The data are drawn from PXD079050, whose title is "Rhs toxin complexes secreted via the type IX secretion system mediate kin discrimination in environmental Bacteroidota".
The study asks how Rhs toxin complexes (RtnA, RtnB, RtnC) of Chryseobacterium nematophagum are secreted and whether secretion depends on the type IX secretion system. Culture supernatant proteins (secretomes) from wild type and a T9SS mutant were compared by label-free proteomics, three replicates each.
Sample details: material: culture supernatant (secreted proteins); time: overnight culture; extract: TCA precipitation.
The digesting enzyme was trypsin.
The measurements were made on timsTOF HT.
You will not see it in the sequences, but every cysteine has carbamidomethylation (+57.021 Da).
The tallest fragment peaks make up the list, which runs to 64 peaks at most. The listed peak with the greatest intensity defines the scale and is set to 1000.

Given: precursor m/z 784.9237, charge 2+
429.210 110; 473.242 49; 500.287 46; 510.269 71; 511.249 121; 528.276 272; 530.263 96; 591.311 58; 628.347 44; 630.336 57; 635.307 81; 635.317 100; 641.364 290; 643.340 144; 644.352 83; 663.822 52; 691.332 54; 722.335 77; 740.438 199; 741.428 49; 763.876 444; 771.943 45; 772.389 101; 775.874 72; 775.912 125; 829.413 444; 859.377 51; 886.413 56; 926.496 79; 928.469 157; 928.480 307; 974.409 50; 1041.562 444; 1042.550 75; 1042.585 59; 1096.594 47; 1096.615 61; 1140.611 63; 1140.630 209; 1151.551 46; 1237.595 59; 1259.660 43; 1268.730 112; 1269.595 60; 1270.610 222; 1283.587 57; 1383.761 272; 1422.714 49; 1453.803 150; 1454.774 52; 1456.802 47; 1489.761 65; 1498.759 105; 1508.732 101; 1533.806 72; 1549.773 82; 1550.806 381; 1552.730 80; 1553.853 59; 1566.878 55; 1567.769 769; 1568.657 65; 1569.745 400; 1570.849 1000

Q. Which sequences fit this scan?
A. NADKVIVGEIGYYK
Match probability: 99%

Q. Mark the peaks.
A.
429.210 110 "b4"; 473.242 49 "y3"; 500.287 46 "a5"; 510.269 71 "b5-H2O"; 511.249 121 "b5-NH3"; 528.276 272 "b5"; 530.263 96 "y4"; 591.311 58 "none"; 628.347 44 "none"; 630.336 57 "b12^2"; 635.307 81 "none"; 635.317 100 "none"; 641.364 290 "b6"; 643.340 144 "y5"; 644.352 83 "none"; 663.822 52 "none"; 691.332 54 "none"; 722.335 77 "none"; 740.438 199 "b7"; 741.428 49 "none"; 763.876 444 "none"; 771.943 45 "none"; 772.389 101 "y6"; 775.874 72 "none"; 775.912 125 "precursor-H2O^2"; 829.413 444 "y7"; 859.377 51 "none"; 886.413 56 "none"; 926.496 79 "b9"; 928.469 157 "none"; 928.480 307 "y8"; 974.409 50 "none"; 1041.562 444 "y9"; 1042.550 75 "none"; 1042.585 59 "none"; 1096.594 47 "b11"; 1096.615 61 "none"; 1140.611 63 "none"; 1140.630 209 "y10"; 1151.551 46 "none"; 1237.595 59 "none"; 1259.660 43 "b12"; 1268.730 112 "y11"; 1269.595 60 "none"; 1270.610 222 "none"; 1283.587 57 "none"; 1383.761 272 "y12"; 1422.714 49 "b13"; 1453.803 150 "none"; 1454.774 52 "y13"; 1456.802 47 "none"; 1489.761 65 "none"; 1498.759 105 "none"; 1508.732 101 "none"; 1533.806 72 "none"; 1549.773 82 "none"; 1550.806 381 "none"; 1552.730 80 "none"; 1553.853 59 "none"; 1566.878 55 "none"; 1567.769 769 "none"; 1568.657 65 "none"; 1569.745 400 "none"; 1570.849 1000 "none"

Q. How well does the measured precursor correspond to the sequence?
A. The error is +5.2 ppm relative to the theoretical m/z of 784.9196.